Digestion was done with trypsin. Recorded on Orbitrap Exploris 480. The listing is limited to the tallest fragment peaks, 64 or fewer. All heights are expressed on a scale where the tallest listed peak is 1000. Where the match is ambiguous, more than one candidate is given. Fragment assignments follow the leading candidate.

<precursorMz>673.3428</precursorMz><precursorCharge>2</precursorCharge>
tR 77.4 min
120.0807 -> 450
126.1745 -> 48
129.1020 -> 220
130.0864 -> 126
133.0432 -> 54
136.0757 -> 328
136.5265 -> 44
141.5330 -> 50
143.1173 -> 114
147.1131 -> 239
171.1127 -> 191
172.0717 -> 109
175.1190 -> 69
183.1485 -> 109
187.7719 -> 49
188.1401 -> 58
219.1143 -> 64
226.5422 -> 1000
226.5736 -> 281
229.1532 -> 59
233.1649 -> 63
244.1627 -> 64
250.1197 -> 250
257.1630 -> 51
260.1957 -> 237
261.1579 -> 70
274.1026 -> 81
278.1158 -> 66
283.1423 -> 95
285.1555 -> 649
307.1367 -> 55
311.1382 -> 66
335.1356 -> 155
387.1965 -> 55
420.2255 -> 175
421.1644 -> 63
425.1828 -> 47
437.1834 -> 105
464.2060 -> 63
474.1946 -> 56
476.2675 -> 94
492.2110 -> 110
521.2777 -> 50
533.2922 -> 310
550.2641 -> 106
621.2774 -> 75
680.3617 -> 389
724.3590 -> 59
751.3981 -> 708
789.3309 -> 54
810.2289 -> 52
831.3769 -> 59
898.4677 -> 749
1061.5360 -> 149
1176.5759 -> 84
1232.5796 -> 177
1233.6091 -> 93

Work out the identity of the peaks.
mz,ion
147.1131,y(1) +K
260.1957,y(2) +I
476.2675,y(4) +SE
533.2922,y(5) +G
680.3617,y(6) +F
751.3981,y(7) +A
898.4677,y(8) +F
1061.5360,y(9) +Y
171.1127,b(2) +LG
285.1555,b(3) +N
129.1020,y(1)-H2O
130.0864,y(1)-NH3
143.1173,a(2)
257.1630,a(3)
172.0717,int(GN)
219.1143,int(FA)
250.1197,int(NY-CO)
274.1026,int(GSE)
278.1158,int(NY)
283.1423,int(YF-CO)
311.1382,int(YF)
335.1356,int(GNY)
425.1828,int(NYF)
120.0807,immonium F
136.0757,immonium Y

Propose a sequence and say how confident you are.
LGNYFAFGSEIK
How sure: 99%

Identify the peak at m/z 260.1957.
m/z 260.1957 is assigned as y(2), that is, the last 2 residues (IK), charge 1+.

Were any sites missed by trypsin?
Zero missed sites.

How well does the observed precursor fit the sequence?
Referenced to the computed m/z of 673.3430, the error is -0.3 ppm.